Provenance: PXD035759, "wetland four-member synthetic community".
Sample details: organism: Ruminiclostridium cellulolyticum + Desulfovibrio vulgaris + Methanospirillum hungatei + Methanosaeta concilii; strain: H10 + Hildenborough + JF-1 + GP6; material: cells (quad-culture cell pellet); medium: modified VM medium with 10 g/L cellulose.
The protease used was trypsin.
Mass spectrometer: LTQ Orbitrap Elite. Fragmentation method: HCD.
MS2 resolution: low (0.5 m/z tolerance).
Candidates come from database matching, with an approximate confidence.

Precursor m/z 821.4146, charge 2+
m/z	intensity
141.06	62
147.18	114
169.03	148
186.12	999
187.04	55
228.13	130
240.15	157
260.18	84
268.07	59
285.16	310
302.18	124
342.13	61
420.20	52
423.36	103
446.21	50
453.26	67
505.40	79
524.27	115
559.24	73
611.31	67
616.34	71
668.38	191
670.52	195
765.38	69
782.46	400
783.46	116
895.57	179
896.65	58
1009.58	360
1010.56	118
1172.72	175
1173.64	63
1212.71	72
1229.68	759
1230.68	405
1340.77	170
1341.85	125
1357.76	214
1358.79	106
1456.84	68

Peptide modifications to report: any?
Negative.

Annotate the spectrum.
147.18 is y1; 169.03 is b2-NH3; 186.12 is b2; 260.18 is y2; 268.07 is b3-NH3; 285.16 is b3; 423.36 is y3; 453.26 is b5-NH3; 505.40 is y9(2+); 524.27 is y4; 611.31 is y5; 616.34 is b6-NH3; 668.38 is y6; 670.52 is y12-H2O(2+); 765.38 is y7-NH3; 782.46 is y7; 783.46 is y7+i; 895.57 is y8; 896.65 is y8+i; 1009.58 is y9; 1010.56 is y9+i; 1172.72 is y10; 1173.64 is y10+i; 1212.71 is y11-NH3; 1229.68 is y11; 1230.68 is y11+i; 1340.77 is y12-NH3; 1341.85 is y12-NH3+i; 1357.76 is y12; 1358.79 is y12+i; 1456.84 is y13

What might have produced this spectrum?
ANVQGYNINGSTYLK - firm, 99%

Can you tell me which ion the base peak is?
Ion: b2. m/z: 186.12. Corresponds to the first 2 residues (AN), charge 1+.

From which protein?
Copper amine oxidase-like N-terminal domain-containing protein (Ccel_3032, B8I8Z2, Ruminiclostridium cellulolyticum), residues 42 to 56.

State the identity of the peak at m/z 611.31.
The m/z 611.31 peak is y5, meaning the last 5 residues (STYLK), charge 1+.

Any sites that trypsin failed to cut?
No, none.